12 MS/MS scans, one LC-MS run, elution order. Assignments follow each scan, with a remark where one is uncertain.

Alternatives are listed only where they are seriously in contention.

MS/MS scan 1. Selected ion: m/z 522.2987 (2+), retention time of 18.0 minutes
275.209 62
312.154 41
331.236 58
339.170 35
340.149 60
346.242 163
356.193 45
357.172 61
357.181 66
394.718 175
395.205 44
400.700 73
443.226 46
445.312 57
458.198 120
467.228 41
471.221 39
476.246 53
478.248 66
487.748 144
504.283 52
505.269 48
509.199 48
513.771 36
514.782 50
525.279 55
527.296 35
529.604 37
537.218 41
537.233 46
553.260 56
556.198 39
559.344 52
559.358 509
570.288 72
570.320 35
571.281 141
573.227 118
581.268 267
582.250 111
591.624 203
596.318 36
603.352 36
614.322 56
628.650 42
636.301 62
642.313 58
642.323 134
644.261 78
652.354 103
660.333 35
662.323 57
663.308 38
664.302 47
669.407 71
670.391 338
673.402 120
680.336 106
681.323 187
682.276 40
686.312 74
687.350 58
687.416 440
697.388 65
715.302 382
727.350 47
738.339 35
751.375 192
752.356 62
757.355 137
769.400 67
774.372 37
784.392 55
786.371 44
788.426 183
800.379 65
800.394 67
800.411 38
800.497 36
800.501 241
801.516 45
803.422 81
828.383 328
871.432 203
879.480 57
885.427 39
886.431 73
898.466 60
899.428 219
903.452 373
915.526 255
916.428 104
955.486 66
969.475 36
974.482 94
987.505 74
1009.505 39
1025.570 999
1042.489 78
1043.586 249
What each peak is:
y2: 275.209
y3: 346.242
y4: 445.312
y5: 559.358
y6: 687.416
y7: 800.497
y8: 915.526
b3: 357.172
y6-NH3: 670.391
b3-H2O: 339.170
b3-NH3: 340.149
b4-H2O: 467.228
b5-H2O: 581.268
b5-NH3: 582.250
b6-H2O: 680.336
b6-NH3: 681.323
b7-H2O: 751.375
b7-NH3: 752.356
b8-H2O: 879.480
prec: 1043.586
internal IQN: 356.193
internal DIQN: 471.221
Hits:
1. QDIQNVAKK: very high, 99%

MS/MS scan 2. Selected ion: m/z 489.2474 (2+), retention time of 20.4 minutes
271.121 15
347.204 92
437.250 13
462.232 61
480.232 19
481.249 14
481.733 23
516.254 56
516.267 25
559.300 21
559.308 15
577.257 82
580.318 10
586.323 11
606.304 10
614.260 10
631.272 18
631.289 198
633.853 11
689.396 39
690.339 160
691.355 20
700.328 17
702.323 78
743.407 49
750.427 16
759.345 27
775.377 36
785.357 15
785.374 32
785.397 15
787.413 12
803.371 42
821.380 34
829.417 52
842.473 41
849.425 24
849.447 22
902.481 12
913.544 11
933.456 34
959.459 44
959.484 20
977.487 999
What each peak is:
y3: 347.204
y4: 462.232
y5: 577.257
y6: 690.339
b4: 516.254
b5: 631.289
b6: 702.323
b7: 803.371
y7-NH3: 829.417
b2-NH3: 271.121
b5-NH3: 614.260
b7-H2O: 785.357
a7: 775.377
prec: 977.487
Hits:
1. MRIDDATR: very high, 99%

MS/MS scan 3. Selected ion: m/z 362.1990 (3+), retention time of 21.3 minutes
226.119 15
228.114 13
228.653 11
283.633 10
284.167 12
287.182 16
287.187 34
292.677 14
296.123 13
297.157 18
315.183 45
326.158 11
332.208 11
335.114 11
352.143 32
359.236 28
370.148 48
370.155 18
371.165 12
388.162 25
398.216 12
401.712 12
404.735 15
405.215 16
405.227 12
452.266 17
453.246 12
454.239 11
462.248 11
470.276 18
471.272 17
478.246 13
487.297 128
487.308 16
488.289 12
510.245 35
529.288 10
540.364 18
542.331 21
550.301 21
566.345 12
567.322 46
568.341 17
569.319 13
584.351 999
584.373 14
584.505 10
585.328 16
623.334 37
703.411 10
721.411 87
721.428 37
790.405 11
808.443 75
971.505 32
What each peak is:
y3: 359.236
y4: 487.297
y5: 584.351
y5²⁺: 292.677
y6: 721.411
y7: 808.443
y8: 971.505
y4-NH3: 470.276
y5-NH3: 567.322
y5-NH3²⁺: 284.167
internal PQ: 226.119
internal PQA: 297.157
internal YSH-H2O: 370.148
internal YSH: 388.162
Hits:
1. IYSHPQALR: high, 90%

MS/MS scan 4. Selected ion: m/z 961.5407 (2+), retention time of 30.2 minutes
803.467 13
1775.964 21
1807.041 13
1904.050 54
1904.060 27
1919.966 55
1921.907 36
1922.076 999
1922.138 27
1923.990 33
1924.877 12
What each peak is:
y7: 803.467
y16: 1807.041
b16: 1775.964
prec: 1922.076
Hits:
1. DKIEAVNHVISAEQLKK: low, 60%

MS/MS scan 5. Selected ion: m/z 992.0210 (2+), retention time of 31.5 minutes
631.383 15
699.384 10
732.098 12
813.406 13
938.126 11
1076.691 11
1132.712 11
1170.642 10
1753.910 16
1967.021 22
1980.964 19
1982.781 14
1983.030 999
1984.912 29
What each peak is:
y6: 631.383
y11: 1170.642
y13²⁺: 699.384
y17: 1753.910
b8: 813.406
Hits:
1. TQDALGNIVHSTDKGGTIR: low, 60%

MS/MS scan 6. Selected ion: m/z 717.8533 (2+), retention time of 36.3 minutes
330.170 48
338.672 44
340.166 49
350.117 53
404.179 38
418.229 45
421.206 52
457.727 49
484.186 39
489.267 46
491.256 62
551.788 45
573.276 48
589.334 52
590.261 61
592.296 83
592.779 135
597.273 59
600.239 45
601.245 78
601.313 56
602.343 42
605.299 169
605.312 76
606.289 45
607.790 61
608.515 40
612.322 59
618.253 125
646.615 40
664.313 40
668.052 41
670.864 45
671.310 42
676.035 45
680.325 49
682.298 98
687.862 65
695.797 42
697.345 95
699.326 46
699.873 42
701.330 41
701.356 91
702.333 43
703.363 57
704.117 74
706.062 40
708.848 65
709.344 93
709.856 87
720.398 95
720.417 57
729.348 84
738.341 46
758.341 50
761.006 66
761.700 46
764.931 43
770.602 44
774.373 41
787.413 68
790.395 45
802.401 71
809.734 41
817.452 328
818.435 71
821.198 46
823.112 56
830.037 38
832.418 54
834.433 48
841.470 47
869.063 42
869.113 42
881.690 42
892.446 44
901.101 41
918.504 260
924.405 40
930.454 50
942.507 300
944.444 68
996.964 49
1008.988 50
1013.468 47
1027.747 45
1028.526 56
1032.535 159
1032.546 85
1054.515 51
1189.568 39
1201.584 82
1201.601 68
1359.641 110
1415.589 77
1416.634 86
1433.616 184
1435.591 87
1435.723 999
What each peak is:
y4: 491.256
y5: 605.299
y7: 817.452
y8: 918.504
y9: 1032.546
b5: 618.253
b8: 944.444
y6-NH3: 701.356
y10-NH3: 1201.601
b5-H2O: 600.239
prec-H2O²⁺: 708.848
prec-NH3²⁺: 709.344
Hits:
1. SEWNTVLNNTTR: high, 90%

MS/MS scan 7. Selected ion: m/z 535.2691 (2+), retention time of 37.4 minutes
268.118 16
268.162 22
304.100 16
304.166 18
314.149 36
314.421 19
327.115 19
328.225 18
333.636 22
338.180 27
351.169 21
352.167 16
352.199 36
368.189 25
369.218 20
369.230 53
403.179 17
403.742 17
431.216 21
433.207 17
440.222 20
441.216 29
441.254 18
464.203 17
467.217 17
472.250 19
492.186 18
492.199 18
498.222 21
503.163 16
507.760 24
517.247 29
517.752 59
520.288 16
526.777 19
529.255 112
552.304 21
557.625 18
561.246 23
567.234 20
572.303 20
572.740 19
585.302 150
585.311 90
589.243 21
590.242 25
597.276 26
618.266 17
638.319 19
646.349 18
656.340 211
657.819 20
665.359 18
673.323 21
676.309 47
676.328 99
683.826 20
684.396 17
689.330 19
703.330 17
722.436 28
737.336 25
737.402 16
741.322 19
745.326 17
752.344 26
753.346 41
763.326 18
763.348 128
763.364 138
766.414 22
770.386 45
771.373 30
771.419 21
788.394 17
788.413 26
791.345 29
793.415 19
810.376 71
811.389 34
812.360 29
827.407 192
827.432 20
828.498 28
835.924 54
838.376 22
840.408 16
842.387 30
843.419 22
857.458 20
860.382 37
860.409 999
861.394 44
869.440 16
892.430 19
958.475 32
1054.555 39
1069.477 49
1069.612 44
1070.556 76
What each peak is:
y3: 441.254
y5: 585.302
y6: 656.340
y7: 770.386
y8: 827.407
y6-H2O: 638.319
y7-NH3: 753.346
y8-NH3: 810.376
b5-H2O: 467.217
Hits:
1. EIGNAGSFFK: very high, 99%

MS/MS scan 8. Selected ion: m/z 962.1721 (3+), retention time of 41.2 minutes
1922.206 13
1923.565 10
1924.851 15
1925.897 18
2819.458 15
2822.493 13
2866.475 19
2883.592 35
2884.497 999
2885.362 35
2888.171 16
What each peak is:
prec: 2884.497
Hits:
1. KAIELKPDM(ox)ANAHQNLVYTIIGDDAK: low, 60%

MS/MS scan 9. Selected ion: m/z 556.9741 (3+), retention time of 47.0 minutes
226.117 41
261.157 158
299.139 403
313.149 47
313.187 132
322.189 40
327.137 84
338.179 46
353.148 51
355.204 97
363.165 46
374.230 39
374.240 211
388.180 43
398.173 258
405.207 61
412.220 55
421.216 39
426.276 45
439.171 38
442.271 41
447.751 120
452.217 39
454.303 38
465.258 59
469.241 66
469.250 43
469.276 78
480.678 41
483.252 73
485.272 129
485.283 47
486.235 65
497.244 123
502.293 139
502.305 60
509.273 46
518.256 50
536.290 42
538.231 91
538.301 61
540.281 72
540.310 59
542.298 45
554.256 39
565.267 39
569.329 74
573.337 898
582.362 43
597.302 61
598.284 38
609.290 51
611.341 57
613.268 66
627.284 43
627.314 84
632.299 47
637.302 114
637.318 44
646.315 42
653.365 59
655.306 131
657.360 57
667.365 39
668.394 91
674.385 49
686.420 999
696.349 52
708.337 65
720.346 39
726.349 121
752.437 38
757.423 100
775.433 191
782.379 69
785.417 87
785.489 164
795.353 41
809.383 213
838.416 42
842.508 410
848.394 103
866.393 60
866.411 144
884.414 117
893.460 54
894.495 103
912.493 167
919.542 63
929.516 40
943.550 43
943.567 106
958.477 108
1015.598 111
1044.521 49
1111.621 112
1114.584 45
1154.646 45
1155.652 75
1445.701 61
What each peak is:
y2: 261.157
y3: 374.240
y4: 502.293
y5: 573.337
y6: 686.420
y7: 785.489
y8: 842.508
y9: 943.550
b2: 327.137
b3: 398.173
b4: 497.244
b5: 598.284
b6: 655.306
b7: 726.349
b9: 884.414
y4-NH3: 485.272
y12-H2O: 1154.646
y12-NH3: 1155.652
b6-H2O: 637.302
b7-H2O: 708.337
b8-H2O: 809.383
b9-H2O: 866.411
a2: 299.139
a6: 627.314
internal LAQ: 313.187
Hits:
1. YYAVTGATGVLAQLNK: very high, 99%

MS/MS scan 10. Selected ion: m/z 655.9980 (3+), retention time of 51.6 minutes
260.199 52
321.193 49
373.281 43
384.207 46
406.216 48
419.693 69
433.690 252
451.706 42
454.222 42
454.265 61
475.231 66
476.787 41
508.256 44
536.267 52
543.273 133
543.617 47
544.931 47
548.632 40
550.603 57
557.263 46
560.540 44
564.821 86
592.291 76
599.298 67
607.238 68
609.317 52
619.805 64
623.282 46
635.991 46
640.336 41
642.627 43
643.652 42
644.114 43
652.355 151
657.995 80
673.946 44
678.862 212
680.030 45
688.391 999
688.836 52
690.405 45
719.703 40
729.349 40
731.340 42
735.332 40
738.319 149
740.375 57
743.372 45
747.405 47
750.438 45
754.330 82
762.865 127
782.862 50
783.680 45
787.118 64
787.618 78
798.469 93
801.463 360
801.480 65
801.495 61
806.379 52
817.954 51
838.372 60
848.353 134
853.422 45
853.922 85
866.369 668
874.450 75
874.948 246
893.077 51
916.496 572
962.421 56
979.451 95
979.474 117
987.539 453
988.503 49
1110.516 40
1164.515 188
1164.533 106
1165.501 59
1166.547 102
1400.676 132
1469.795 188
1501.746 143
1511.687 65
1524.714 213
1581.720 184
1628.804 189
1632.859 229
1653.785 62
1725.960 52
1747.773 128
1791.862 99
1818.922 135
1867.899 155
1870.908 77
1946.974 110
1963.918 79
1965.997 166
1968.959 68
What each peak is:
y2: 260.199
y3: 373.281
y6: 688.391
y7: 801.480
y8: 916.496
y9: 987.539
y15²⁺: 853.922
b4: 508.256
b5: 623.282
b6: 738.319
b7: 866.369
b7²⁺: 433.690
b8: 979.451
b10: 1165.501
b7-H2O: 848.353
b8-NH3: 962.421
a7: 838.372
Hits:
1. MKFTDDQIADIGEEIIK: very high, 99%

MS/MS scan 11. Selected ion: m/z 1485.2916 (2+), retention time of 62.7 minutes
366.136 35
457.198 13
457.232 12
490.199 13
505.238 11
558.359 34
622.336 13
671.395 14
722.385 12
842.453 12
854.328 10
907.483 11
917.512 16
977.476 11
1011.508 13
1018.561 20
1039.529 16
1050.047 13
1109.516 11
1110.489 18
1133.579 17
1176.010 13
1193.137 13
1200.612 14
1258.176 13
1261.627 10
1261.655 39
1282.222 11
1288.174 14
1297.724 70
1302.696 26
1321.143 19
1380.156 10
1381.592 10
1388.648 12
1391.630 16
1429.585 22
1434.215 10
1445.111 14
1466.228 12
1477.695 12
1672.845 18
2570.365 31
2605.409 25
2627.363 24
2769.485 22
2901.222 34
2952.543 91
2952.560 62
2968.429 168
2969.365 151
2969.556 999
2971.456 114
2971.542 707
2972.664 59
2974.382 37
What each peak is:
y5: 558.359
y12: 1297.724
y22²⁺: 1200.612
y24: 2570.365
y25: 2627.363
b6: 457.232
b11: 1018.561
b12: 1133.579
b13: 1261.655
b17: 1672.845
prec: 2969.556
Hits:
1. SAIAGGITSFIDQPNTVPNAVTQELLANK: high, 90%

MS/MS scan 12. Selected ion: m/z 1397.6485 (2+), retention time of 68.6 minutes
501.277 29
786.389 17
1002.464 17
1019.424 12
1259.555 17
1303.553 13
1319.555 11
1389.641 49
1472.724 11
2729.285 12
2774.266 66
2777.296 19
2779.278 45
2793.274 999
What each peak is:
y8: 1002.464
Hits:
1. GLTGGFGSHSVC(cam)GGFRAGSC(cam)GRSFGYR: low, 60%

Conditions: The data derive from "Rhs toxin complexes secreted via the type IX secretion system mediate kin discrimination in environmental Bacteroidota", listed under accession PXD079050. The specimen is from Chryseobacterium nematophagum. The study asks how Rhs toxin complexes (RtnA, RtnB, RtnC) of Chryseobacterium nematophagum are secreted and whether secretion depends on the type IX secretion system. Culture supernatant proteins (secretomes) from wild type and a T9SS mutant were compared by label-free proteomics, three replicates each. Conditions of this sample: material: culture supernatant (secreted proteins); time: overnight culture; extract: TCA precipitation. Protease for the digest: trypsin. Instrument: timsTOF HT.